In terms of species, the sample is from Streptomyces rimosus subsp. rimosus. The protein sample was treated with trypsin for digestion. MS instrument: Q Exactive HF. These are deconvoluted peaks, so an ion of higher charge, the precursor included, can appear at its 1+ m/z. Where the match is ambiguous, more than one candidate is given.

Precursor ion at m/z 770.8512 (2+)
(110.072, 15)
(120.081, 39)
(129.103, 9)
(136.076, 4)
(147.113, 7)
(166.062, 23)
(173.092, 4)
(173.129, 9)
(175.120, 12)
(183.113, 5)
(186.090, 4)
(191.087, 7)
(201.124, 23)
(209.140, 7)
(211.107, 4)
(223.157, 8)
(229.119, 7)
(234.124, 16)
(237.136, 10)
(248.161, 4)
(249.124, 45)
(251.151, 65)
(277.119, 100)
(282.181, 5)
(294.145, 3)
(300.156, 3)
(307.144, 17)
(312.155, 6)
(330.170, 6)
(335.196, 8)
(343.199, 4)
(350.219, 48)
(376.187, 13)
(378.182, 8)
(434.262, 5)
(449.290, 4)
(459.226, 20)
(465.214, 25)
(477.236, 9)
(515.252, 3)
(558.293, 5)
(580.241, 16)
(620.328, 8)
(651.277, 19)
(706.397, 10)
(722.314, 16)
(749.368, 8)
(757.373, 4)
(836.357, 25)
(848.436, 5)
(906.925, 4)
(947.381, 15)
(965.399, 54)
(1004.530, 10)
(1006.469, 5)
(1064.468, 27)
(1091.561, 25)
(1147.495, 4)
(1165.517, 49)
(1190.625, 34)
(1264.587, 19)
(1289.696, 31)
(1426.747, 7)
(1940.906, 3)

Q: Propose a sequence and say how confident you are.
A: FEVTVENAADSAC(cam)K, confident

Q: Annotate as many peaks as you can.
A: F immonium (120.081), y1-H2O (129.103), y1 (147.113), int. VT-CO (173.129), int. VT-H2O (183.113), int. VT (201.124), int. EV-H2O (211.107), int. EV (229.119), a2 (249.124), b2 (277.119), y2 (307.144), b3 (376.187), y3 (378.182), b4-H2O (459.226), y4 (465.214), b4 (477.236), b5-H2O (558.293), y5 (580.241), y6 (651.277), y7 (722.314), y8 (836.357), y9 (965.399), y10 (1064.468), y11 (1165.517), y12 (1264.587)

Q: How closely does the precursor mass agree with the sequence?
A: The m/z should be 770.8510 in theory, so the error is +0.2 ppm.

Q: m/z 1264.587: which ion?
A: At m/z 1264.587: y12, corresponding to the last 12 residues (VTVENAADSACK), charge 1+.

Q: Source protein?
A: DUF4232 domain-containing protein (SRIMR7_17040, A0ABY3Z0N2), residues 168 to 181.